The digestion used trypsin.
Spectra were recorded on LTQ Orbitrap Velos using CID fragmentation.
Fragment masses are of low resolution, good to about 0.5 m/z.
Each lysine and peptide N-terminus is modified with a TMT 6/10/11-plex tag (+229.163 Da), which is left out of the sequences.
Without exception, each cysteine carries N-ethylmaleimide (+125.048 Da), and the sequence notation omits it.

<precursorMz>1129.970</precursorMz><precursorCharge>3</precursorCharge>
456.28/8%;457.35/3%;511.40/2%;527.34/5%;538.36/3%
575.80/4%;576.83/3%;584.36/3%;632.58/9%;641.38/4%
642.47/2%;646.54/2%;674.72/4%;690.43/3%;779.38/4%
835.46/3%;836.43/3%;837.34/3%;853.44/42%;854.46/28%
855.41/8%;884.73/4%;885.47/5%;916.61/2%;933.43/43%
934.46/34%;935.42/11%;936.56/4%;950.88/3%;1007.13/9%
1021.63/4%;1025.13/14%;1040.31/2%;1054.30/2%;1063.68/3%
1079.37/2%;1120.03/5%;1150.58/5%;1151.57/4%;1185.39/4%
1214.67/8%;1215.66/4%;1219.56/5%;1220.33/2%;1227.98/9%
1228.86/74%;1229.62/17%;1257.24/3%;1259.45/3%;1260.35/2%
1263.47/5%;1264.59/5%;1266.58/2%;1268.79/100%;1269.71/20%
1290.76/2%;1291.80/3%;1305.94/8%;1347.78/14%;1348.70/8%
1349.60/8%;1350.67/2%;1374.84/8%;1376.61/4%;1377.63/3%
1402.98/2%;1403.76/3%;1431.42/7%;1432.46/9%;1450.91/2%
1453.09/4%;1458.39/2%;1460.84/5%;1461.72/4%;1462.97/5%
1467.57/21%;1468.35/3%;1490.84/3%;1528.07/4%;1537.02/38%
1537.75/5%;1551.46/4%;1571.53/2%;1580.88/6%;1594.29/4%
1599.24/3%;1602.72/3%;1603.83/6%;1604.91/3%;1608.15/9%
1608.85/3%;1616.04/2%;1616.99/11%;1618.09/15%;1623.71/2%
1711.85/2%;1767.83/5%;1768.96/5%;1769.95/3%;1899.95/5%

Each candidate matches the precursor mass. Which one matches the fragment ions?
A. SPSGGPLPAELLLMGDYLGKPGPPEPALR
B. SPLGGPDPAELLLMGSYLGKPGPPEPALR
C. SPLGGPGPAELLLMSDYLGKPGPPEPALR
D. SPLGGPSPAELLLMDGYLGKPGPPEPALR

SPLGGPDPAELLLMGSYLGKPGPPEPALR, labeled B. Matching b and y ions: 12 for A, 25 for B, 15 for C and 17 for D.

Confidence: high, 99%
Annotated peaks:
y4: 456.28
y4 M+1: 457.35
b3: 527.34
b4: 584.36
b11 2+: 632.58
b5: 641.38
y7: 779.38
b7-H2O: 835.46
y8: 836.43
b7: 853.44
b7 M+1: 854.46
y15 2+: 884.73
y9: 933.43
b9: 1021.63
b10: 1150.58
b10 M+1: 1151.57
b20 2+: 1227.98
y10: 1290.76
y11: 1347.78
y11 M+1: 1348.70
b12: 1376.61
b12 M+1: 1377.63
y26 2+: 1431.42
y12: 1460.84
y12 M+1: 1461.72